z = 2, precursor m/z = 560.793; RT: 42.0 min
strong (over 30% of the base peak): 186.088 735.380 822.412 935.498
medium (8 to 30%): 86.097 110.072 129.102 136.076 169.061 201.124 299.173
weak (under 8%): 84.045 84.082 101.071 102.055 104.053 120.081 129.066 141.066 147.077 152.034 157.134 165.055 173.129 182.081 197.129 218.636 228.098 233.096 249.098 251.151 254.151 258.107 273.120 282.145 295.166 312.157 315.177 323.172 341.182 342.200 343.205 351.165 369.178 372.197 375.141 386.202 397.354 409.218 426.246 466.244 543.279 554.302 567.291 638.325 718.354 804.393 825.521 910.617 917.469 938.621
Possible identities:
* GQLSPATRGAY [0.99]
Molecular formula: C48H77N15O16
Calculated monoisotopic mass: 1119.5673 Da
Explained intensity: 80%
Bonds covered: 7 of 10
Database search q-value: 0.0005
Species: Homo sapiens
Observed mass: 1119.571 Da
Order not fixed by the main ion series: G1-Q2, R8-A10
What each peak is:
182.081,y1
466.244,y4
567.291,y5
638.325,y6
735.380,y7
822.412,y8
935.498,y9
186.088,b2
299.173,b3
386.202,b4
554.302,b6
718.354,y7-NH3
804.393,y8-H2O
917.469,y9-H2O
169.061,b2-NH3
282.145,b3-NH3
369.178,b4-NH3
129.066,int. GA
173.129,int. LS-CO
201.124,int. LS
315.177,int. TRG
426.246,int. PATR
84.045,imm. Q-NH3
86.097,imm. L/I
101.071,imm. Q
136.076,imm. Y

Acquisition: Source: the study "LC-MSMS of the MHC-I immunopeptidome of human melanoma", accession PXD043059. Source organism: Homo sapiens. Experimental condition: extract: MHC class I immunoprecipitated peptides. Note that the peptides were measured with no protease digestion. Data acquired on orbitrap.